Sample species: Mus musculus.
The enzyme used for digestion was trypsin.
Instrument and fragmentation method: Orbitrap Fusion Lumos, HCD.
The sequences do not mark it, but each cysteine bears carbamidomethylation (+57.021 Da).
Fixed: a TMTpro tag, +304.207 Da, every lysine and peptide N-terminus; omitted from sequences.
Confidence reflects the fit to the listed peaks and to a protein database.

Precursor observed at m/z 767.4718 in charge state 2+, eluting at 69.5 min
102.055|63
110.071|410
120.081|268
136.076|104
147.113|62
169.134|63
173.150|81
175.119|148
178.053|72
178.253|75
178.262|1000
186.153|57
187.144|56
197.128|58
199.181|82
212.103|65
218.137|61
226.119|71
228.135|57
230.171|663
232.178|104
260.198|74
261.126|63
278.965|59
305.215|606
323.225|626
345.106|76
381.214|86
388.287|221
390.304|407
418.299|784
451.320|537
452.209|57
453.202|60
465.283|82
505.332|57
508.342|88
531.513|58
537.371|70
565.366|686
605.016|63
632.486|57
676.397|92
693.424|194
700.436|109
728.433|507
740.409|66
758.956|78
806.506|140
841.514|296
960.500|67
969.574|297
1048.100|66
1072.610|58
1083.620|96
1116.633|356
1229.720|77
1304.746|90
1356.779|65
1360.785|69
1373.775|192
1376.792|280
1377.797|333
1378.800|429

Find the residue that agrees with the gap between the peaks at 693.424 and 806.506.
gap=113.082; residue=leucine or isoleucine (L/I); residue mass=113.084

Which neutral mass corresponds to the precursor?
Subtract 1.00728 from the m/z and multiply the result by 2: 1532.929 Da.

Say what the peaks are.
120.08 immonium F
136.08 immonium Y
305.22 intact tag
390.30 a1
418.30 b1
451.32 y1
537.37 a2
565.37 b2
676.40 y3-NH3
693.42 y3
700.44 a3
728.43 b3
758.96 parent-NH3++
806.51 y4
841.51 b4
969.57 b5
1083.62 b6
1116.63 y6

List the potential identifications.
IFYLQNK
How sure: 99%

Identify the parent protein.
Urea transporter 1 (Slc14a1, Q8VHL0), residues 370 to 376.

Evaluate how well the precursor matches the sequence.
m/z calculated: 767.4679. Resulting error: +5.1 ppm.

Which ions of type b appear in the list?
b1, b2, b3, b4, b5 and b6.